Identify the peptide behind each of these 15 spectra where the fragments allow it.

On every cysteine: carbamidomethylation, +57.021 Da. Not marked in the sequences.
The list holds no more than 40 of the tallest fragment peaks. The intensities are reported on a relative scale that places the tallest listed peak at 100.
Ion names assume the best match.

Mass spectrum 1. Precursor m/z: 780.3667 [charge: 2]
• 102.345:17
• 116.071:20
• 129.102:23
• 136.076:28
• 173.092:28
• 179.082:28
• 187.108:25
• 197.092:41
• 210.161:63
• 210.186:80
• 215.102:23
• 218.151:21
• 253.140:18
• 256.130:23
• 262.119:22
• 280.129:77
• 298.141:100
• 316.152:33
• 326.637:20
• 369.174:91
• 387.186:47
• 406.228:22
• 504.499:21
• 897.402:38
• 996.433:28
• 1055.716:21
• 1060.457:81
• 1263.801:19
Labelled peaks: no ion series assigned
Possible sequences: no confident match

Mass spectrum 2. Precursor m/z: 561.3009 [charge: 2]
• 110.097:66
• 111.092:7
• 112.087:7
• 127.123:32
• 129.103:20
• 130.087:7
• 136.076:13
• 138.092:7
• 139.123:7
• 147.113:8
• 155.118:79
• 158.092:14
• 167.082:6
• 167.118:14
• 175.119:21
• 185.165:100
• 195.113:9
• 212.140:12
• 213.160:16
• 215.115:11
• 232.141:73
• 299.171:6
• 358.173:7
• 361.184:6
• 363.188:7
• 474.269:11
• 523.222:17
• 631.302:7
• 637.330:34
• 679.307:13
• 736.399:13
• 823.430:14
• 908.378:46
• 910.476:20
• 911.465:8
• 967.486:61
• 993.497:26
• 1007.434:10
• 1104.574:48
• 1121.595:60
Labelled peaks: no ion series assigned
Possible sequences: no confident match

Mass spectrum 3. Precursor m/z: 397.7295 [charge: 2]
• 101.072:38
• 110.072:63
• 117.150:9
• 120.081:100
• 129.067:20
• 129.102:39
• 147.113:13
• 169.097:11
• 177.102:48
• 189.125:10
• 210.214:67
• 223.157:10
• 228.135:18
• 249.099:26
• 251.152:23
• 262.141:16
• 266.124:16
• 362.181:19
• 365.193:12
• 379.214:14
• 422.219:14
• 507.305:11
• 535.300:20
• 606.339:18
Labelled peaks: no ion series assigned
Possible sequences: no peptide assigned

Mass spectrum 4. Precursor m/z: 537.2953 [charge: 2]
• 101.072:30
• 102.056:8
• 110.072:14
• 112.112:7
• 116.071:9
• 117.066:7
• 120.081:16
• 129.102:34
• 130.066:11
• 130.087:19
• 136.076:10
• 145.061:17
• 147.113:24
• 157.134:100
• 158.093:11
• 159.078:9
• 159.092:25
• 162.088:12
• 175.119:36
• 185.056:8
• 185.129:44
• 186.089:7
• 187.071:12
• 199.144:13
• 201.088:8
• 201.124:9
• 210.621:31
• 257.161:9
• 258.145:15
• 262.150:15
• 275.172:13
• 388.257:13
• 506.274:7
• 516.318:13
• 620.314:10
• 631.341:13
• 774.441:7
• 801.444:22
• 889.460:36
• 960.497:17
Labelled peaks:
y1 +K: 147.113
y2 +Q: 275.172
y3 +L: 388.257
y7: 774.441
y8 +D: 889.460
y9 +A: 960.497
b2 +LA: 185.129
y1-H2O: 129.102
y1-NH3: 130.087
y2-H2O: 257.161
y2-NH3: 258.145
a2: 157.134
immonium Q: 101.072
immonium E: 102.056
Possible sequences:
1) LADGESLLQK (95%)
Elemental formula: C46H80N12O17; Share of listed intensity explained: 51%; Residues whose order the peaks leave open: G4-L7

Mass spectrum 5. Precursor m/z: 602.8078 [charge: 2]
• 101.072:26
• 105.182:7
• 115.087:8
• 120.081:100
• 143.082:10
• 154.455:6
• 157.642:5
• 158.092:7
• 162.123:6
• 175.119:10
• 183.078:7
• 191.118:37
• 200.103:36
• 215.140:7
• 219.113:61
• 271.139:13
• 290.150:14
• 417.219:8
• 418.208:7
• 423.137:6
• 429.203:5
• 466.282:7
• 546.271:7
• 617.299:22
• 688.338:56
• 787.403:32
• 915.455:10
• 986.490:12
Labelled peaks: no ion series assigned
Possible sequences: unknown

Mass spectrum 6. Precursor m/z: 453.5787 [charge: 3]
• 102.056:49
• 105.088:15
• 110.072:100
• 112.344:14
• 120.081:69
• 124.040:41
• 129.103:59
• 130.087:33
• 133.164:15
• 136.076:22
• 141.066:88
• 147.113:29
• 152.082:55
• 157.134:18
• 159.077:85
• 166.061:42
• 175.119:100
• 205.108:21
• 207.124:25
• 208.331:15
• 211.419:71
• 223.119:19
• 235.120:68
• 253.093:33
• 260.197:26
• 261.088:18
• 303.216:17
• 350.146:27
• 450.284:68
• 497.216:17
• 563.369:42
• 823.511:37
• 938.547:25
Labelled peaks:
y1 +R: 175.119
y2 +K: 303.216
y3 +F: 450.284
y4 +I: 563.369
y6 +FI: 823.511
y7 +D: 938.547
a2: 159.077
int PHD: 350.146
int PHDF: 497.216
immonium E: 102.056
immonium H: 110.072
immonium F: 120.081
Possible sequences:
1) GEPHDFIIFKR (95%)
Elemental formula: C64H95N17O16; Share of listed intensity explained: 47%; Residues whose order the peaks leave open: G1-H4, F6-I7

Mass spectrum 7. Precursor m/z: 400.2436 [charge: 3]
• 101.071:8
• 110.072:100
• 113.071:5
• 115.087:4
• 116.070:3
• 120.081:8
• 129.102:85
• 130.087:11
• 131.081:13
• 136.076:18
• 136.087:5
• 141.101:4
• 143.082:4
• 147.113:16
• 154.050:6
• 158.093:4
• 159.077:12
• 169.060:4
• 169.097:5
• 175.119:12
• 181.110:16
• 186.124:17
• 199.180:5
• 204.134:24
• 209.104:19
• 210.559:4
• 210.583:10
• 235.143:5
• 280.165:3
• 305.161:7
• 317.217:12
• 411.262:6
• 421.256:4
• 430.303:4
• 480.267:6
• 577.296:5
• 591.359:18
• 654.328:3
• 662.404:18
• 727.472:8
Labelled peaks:
y1 +K: 147.113
y2 +G: 204.134
y3 +I: 317.217
y4 +L: 430.303
y7 +PTV: 727.472
b2 +TG: 159.077
y1-H2O: 129.102
y1-NH3: 130.087
y2-H2O: 186.124
a2: 131.081
immonium Q: 101.071
Possible sequences:
1) TGQGKPTVLIGK (98%)
Elemental formula: C53H95N15O16; Share of listed intensity explained: 40%; Residues whose order the peaks leave open: T1-G2, Q3-K5, P6-V8

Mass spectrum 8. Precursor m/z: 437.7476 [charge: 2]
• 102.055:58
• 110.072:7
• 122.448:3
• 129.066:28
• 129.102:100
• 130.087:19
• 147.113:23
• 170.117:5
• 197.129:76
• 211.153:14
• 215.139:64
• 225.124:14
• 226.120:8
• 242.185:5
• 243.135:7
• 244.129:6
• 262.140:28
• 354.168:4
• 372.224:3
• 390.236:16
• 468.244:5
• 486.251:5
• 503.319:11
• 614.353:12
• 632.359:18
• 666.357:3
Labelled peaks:
y1 +K: 147.113
y2 +D: 262.140
y3 +K: 390.236
y4 +L: 503.319
y5 +E: 632.359
b2 +EI: 243.135
y1-H2O: 129.102
y1-NH3: 130.087
y2-H2O: 244.129
y3-H2O: 372.224
y5-H2O: 614.353
b2-H2O: 225.124
b3-H2O: 354.168
a1: 102.055
a2: 215.139
int LK: 242.185
Possible sequences:
1) EIELKDK (90%)
Elemental formula: C38H67N9O14; Share of listed intensity explained: 72%; Residues whose order the peaks leave open: E1-I2

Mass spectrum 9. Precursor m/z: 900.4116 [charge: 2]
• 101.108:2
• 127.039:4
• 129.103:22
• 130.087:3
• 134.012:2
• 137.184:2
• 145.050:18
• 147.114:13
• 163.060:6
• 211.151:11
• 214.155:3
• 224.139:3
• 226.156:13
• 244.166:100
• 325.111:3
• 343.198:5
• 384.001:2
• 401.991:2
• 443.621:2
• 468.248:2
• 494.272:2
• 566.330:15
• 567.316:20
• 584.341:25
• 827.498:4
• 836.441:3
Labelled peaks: no ion series assigned
Possible sequences: not identified

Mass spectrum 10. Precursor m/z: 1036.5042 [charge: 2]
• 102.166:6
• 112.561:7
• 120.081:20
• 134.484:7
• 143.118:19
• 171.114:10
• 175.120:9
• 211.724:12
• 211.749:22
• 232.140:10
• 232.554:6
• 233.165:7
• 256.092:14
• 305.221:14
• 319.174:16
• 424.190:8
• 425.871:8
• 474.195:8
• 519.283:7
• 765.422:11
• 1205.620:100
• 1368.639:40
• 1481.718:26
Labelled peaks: no ion series assigned
Possible sequences: none found

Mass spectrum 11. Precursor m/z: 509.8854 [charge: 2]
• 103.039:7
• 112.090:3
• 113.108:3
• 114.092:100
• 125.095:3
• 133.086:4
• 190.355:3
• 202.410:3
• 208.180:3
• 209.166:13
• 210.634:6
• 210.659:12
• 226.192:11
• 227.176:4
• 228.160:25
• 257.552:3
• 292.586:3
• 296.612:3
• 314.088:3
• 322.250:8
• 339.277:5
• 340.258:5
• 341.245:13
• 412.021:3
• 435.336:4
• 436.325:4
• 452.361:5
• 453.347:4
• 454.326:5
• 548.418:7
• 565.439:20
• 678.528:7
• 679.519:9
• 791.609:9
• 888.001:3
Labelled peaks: no ion series assigned
Possible sequences: none found

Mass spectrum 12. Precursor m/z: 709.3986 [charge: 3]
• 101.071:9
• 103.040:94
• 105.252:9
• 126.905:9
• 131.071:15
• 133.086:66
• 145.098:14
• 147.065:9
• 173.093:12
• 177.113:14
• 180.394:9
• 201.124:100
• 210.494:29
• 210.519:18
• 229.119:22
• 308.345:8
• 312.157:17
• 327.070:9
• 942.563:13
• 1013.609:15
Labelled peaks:
y8: 942.563
y9 +A: 1013.609
b2 +DL: 229.119
b3-H2O: 312.157
a2: 201.124
immonium Q: 101.071
Possible sequences:
1) DLTAEGLAQTIASLTRPQLK (60%)

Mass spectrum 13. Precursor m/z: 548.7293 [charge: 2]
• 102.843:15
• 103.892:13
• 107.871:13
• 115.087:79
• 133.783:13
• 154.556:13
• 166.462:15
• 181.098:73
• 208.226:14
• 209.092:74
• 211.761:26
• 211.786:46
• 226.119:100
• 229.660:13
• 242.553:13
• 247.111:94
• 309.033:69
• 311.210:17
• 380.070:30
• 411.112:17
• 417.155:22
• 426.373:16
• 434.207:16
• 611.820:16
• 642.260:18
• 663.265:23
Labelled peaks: no ion series assigned
Possible sequences: unidentified

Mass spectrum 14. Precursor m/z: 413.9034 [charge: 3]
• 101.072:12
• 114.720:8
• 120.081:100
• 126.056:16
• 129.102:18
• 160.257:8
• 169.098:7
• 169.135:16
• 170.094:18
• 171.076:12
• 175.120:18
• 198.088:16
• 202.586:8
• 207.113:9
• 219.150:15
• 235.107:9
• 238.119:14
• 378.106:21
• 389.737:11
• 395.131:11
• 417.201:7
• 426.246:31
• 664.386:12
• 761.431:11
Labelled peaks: no ion series assigned
Possible sequences: no peptide assigned

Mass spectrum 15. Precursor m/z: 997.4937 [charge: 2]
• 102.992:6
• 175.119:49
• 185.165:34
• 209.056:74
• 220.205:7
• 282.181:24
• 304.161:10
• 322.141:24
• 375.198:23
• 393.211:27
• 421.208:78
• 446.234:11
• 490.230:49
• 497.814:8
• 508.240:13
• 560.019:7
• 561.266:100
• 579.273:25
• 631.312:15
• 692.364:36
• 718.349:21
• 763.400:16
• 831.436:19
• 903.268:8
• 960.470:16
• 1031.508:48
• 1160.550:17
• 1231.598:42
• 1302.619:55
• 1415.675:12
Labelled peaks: no ion series assigned
Possible sequences: unidentified

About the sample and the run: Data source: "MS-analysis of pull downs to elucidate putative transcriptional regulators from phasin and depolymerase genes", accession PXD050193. Organism(s): Cupriavidus necator H16. Promoter pull-down assays with crude protein extracts of a Ralstonia eutropha (Cupriavidus necator) H16-derived PHA copolymer-producing strain were used to find putative transcriptional regulators of the phasin gene phaP1 and the depolymerase genes phaZ3 and phaZ5. Extracts came from the growth phase (24 h, basal PHA) and the PHA-accumulation phase (72 h) on canola oil. Proteins were digested with trypsin. For these measurements the instrument was Q Exactive HF. Where isotope peaks gave a fragment's charge, it was converted to its singly charged m/z.